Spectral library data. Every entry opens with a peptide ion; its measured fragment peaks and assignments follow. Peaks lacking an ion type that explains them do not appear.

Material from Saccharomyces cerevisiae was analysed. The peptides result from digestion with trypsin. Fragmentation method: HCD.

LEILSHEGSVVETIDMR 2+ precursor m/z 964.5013
<pre>
(110.072 232) (H immonium)
(201.124 151) (internal-LS)
(215.140 108) (a_2)
(225.101 120) (internal-SH)
(243.135 603) (b_2)
(306.159 999) (y_2)
(356.220 471) (b_3)
(635.318 111) (y_5)
(686.835 356) (y_12(2+))
(730.350 224) (y_13(2+))
(822.441 164) (b_7)
(843.428 283) (y_15(2+))
(863.436 175) (y_7)
(955.984 147) (p-NH3(2+))
(962.514 139) (y_8)
(1106.548 684) (y_10)
(1235.591 646) (y_11)
(1372.662 410) (y_12)
(1459.691 607) (y_13)
</pre>
ID confidence: 99%

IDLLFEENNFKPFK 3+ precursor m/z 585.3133
<pre>
(102.055 70) (E immonium)
(120.081 999) (F immonium)
(129.103 329) (y_1-H2O)
(130.087 164) (y_1-NH3)
(147.114 280) (y_1)
(201.124 470) (a_2)
(217.136 89) (internal-PF-CO)
(229.119 804) (b_2)
(245.132 102) (internal-PF)
(249.124 249) (internal-FE-CO)
(277.121 181) (internal-FE)
(294.183 76) (y_2)
(342.204 295) (b_3)
(391.236 418) (y_3)
(519.332 87) (y_4)
(576.791 137) (y_9(2+))
(650.329 193) (y_10(2+))
(1023.531 198) (y_8)
(1152.584 262) (y_9)
(1299.638 202) (y_10)
</pre>
ID confidence: 99%